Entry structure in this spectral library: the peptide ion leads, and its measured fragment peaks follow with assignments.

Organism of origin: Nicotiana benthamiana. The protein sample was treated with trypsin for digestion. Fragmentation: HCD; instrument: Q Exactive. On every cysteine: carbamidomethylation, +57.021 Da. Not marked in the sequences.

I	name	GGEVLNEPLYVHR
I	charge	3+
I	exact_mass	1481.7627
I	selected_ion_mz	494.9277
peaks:
- 159.076;9.7
- 175.119;46.4 y1
- 183.112;17.1
- 183.149;13.2
- 185.164;14.1
- 187.107;15.5
- 187.143;10.8
- 191.117;51.9
- 200.139;7.4
- 201.123;11.6
- 207.112;46.0
- 216.097;17.7 a3
- 219.113;8.8
- 226.082;9.0 b3-H2O
- 226.118;22.4
- 228.133;21.1
- 229.118;6.8
- 230.076;14.3
- 234.145;14.2
- 235.107;7.6
- 244.092;57.6 b3
- 288.201;11.4
- 297.154;11.4
- 312.179;17.8 y2
- 315.166;7.0 a4
- 340.150;8.6
- 343.162;11.6 b4
- 357.174;10.4 internal LNE
- 370.196;13.8
- 374.210;7.0
- 377.703;7.9
- 378.710;78.5
- 392.725;32.3 y6²⁺
- 402.247;9.6
- 411.246;18.5 y3
- 444.768;7.1
- 448.244;11.0 y7-H2O²⁺
- 456.294;6.8
- 480.306;10.2
- 485.294;10.2
- 491.284;11.5
- 501.316;16.9
- 506.325;25.2
- 531.304;36.0
- 561.842;11.6
- 570.352;20.9
- 574.307;37.1 y4
- 606.308;22.2
- 614.398;10.1
- 627.391;8.0
- 642.336;7.6
- 659.361;25.9
- 687.398;15.4 y5
- 700.390;7.1
- 711.291;13.4
- 712.292;22.9
- 754.396;16.2
- 756.413;83.5
- 769.370;50.5
- 774.428;18.0
- 784.444;100.0 y6
- 820.399;9.2
- 913.489;12.0 y7
- 1027.530;16.4 y8
//
Confidence: very strong

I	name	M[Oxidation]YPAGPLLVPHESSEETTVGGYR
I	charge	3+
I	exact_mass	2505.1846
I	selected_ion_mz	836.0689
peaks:
- 157.133;5.7
- 169.097;13.4 internal PA
- 174.091;7.8
- 175.118;9.6 y1
- 186.087;7.1
- 201.124;5.5 internal TV
- 202.085;6.0
- 215.138;10.7
- 219.112;31.0
- 226.118;10.4 internal PAG
- 283.110;100.0 a2
- 283.140;5.7
- 311.105;27.3 b2
- 324.227;7.8 internal PLL
- 327.203;7.4
- 353.256;6.4
- 408.160;7.8 b3
- 414.272;6.5
- 436.254;10.0 internal PAGPL
- 452.225;10.0 y4
- 468.241;5.6
- 469.245;5.8
- 506.258;10.6
- 521.347;6.5
- 549.338;25.3 internal PAGPLL
- 557.296;8.4
- 569.378;5.9
- 620.416;8.1
- 648.406;30.7
- 722.885;6.1
- 726.325;11.8 y13²⁺
- 732.702;21.3 y21³⁺
- 753.387;6.7 y7
- 774.846;34.3 y14²⁺
- 778.890;6.9
- 782.369;15.5
- 814.739;8.9 p-CH4SO³⁺
- 824.888;8.1
- 897.405;16.1
- 909.516;12.9
- 966.534;29.2
- 982.458;11.4
- 985.989;18.6 y18²⁺
- 1000.473;10.0
- 1014.502;18.0 y19²⁺
- 1026.442;12.0
- 1050.029;10.3 y20²⁺
- 1082.509;6.3
- 1083.512;13.4
- 1084.510;18.1
- 1095.554;8.2
- 1098.548;74.8 y21²⁺
- 1111.556;11.1
- 1113.592;31.6
- 1185.545;14.0 y11
- 1211.532;6.0
- 1212.668;6.9
- 1213.655;6.0
- 1242.600;8.0
- 1268.531;8.4
- 1314.577;15.9 y12
- 1548.685;99.5 y14
- 1550.677;28.8
- 1647.753;14.6 y15
//
Confidence: very strong

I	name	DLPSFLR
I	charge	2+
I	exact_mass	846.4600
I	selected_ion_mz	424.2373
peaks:
- 157.097;8.5 internal PS-CO
- 157.133;24.8
- 159.091;6.2
- 165.053;4.2
- 175.119;31.5 y1
- 183.112;10.2
- 185.091;6.2 internal PS
- 185.128;11.1
- 187.144;28.0
- 199.179;6.8
- 201.123;100.0 a2
- 217.096;4.1
- 229.118;9.0 b2
- 257.808;4.7
- 261.158;5.1 internal FL
- 266.741;4.4
- 272.175;5.0
- 287.687;4.4
- 288.201;8.1 y2
- 310.182;43.1 y5²⁺
- 314.150;5.2
- 316.166;4.4
- 401.288;17.5
- 406.233;10.3
- 435.270;13.4 y3
- 516.316;17.1
- 522.302;70.0 y4
- 601.354;5.9
- 602.348;7.1
- 619.355;98.3 y5
- 619.446;7.3
- 632.379;13.8
- 663.382;50.4
- 673.438;14.0
- 701.440;9.8
- 734.420;42.3
- 748.470;12.8
- 806.412;4.9
//
Confidence: strong
Not ruled out: DLPSFIR [very weak]

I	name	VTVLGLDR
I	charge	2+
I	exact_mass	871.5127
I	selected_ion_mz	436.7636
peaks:
- 155.117;4.0
- 157.133;2.6
- 158.092;4.1 y1-NH3
- 159.091;2.7
- 171.112;4.1 internal LG
- 173.128;54.2 a2
- 175.118;39.5 y1
- 183.112;28.4 b2-H2O
- 183.148;5.5
- 185.164;11.3 internal VL-CO
- 199.180;3.3
- 201.123;37.9 b2
- 205.099;2.3
- 210.020;3.0
- 211.143;5.0
- 213.159;5.8 internal VL
- 227.048;10.5
- 234.090;7.6
- 237.159;2.6
- 249.158;4.4
- 255.143;2.2
- 262.085;10.6
- 271.177;2.9
- 272.170;2.3
- 273.118;4.9 y2-NH3
- 282.180;26.9 b3-H2O
- 288.202;3.9
- 290.145;3.4 y2
- 294.179;4.8
- 300.190;4.8 b3
- 306.215;9.7
- 314.207;2.6 internal TVL
- 324.227;6.1
- 378.747;2.9
- 384.258;2.3
- 386.207;4.7
- 401.286;8.6
- 403.230;3.4 y3
- 407.268;2.6
- 416.258;2.8
- 418.039;2.5
- 425.213;2.3
- 443.227;4.1 y4-NH3
- 460.249;70.4 y4
- 514.367;7.3
- 547.300;3.6
- 556.310;3.0 y5-NH3
- 570.327;4.3
- 571.328;4.4
- 573.333;83.9 y5
- 575.327;4.4
- 594.399;4.2
- 603.326;4.3
- 611.422;100.0
- 621.274;4.5
- 633.370;21.9
- 646.372;2.4
- 672.401;81.8 y6
- 674.374;11.2
- 675.365;2.8
- 743.439;14.2
- 771.423;2.6
- 773.448;41.8 y7
- 783.427;6.0
//
Confidence: very strong